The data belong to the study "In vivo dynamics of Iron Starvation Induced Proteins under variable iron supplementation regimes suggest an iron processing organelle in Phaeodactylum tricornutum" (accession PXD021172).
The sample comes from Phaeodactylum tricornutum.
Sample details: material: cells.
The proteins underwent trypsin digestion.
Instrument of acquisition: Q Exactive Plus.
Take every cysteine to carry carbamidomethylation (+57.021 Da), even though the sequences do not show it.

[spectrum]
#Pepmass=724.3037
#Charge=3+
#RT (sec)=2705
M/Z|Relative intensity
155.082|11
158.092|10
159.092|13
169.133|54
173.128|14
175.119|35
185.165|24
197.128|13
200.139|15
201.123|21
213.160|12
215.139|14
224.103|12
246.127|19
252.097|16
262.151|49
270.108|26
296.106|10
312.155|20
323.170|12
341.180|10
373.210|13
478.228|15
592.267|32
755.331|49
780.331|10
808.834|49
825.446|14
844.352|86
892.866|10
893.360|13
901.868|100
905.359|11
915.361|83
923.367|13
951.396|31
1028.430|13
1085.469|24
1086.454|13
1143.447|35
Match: unknown
Precursor neutral mass: 2169.889 Da